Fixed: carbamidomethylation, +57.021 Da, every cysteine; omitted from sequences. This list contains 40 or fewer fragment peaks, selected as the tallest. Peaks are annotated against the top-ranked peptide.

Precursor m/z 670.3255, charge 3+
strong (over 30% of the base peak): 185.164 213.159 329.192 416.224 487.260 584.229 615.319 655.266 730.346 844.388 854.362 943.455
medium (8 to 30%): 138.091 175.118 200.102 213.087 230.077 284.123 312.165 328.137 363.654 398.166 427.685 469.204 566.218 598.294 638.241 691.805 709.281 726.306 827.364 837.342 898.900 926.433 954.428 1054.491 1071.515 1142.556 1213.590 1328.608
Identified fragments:
ion	m/z
y1	175.12
y3	329.19
y4	416.22
y5	487.26
y6	615.32
y7	730.35
y8	844.39
y9	943.46
y10	1071.52
y11	1142.56
y12	1213.59
y13	1328.61
y18++	898.90
b2	213.16
y3-NH3	312.17
y4-NH3++	200.10
y6-NH3	598.29
y8-NH3	827.36
y9-NH3	926.43
y10-NH3	1054.49
a2	185.16
int PD	213.09
int ND	230.08
int PDA	284.12
int PDAN	398.17
int PDANA	469.20
int PDANAD	584.23
Sequence: LVPDANADAAQVNDQASPGR - high, 99%
Modifications: none
Monoisotopic mass: 2007.9610 Da
Precursor mass error: -3.1 ppm
Cleavages seen: 13 of 19
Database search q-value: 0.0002
Protein's organism: Nitrososphaera viennensis
Precursor neutral mass: 2007.955 Da

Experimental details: Organism of origin: Nitrososphaera viennensis EN76. Sample details: strain: EN76; material: membrane protein complex (ammonia monooxygenase band); treatment: DSSO cross-linking; medium: freshwater medium with ammonium chloride and pyruvate, continuous culture; extract: DDM membrane extract, BN-PAGE band 7. Peptides were produced with trypsin as the protease. Instrument: Q Exactive HF (fragmentation by HCD).